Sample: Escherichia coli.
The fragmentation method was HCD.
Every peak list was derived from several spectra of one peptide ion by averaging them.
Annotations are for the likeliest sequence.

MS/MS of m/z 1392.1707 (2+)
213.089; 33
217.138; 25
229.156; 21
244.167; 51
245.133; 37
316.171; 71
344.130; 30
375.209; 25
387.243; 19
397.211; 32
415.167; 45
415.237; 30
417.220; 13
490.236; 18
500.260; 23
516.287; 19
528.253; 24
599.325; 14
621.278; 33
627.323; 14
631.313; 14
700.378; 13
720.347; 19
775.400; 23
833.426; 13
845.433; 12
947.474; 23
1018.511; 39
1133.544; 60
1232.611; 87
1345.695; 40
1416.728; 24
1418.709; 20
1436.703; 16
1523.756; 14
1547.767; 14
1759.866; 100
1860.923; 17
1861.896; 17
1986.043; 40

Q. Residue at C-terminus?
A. K (lysine).

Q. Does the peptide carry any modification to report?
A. Yes (oxidation on P2).

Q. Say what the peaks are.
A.
- PD internal, 213.089
- y2, 244.167
- MAI internal, 316.171
- PDM internal, 344.130
- y3, 375.209
- PDMA internal, 415.167
- MAIV internal, 415.237
- y4, 490.236
- PDMAI internal, 528.253
- y5, 621.278
- PDMAIV internal, 627.323
- y6, 720.347
- y7, 833.426
- y8, 947.474
- y9, 1018.511
- y10, 1133.544
- y11, 1232.611
- y12, 1345.695
- y13, 1416.728
- y14, 1547.767
- y16, 1759.866

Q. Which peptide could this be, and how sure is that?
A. YP[Oxidation]LADYALTPDMAIVDANLVMDMPK - near certain

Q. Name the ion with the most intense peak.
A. Identity of m/z 1759.866: y16 - the last 16 residues (PDMAIVDANLVMDMPK), charge 1+.

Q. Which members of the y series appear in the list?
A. y2, y3, y4, y5, y6, y7, y8, y9, y10, y11, y12, y13, y14 and y16.